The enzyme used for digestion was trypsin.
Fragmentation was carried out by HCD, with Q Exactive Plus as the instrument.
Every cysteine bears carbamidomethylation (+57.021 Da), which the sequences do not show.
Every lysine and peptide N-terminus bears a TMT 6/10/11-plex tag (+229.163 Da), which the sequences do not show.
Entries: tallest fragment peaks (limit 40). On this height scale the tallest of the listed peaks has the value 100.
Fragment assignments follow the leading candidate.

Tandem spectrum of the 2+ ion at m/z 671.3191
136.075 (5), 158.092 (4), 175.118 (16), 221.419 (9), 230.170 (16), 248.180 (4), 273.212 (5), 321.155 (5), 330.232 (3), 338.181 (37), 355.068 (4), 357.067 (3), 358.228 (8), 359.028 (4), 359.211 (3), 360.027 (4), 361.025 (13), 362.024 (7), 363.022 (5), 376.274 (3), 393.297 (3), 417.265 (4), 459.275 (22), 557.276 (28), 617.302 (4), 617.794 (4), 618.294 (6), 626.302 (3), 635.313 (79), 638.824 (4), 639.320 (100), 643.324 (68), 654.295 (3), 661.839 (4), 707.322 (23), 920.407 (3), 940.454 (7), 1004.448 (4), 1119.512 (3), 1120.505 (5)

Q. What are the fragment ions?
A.
y1	175.12
y2	338.18
y5	635.31
b1	358.23
b4	707.32
b7	1004.45
y1-NH3	158.09
y2-NH3	321.16
y5-H2O	617.30
y8-CH4SO	920.41
b4-CH4SO	643.32
b7-CH4SO	940.45
a1	330.23
a2	417.27
parent-CH4SO^2+	639.32
imm(Y)	136.08
whole tag	230.17

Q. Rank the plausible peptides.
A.
#1 QSM[Oxidation]DPAEYR 0.99

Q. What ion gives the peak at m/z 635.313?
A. m/z 635.313: y5, the last 5 residues (PAEYR), charge 1+.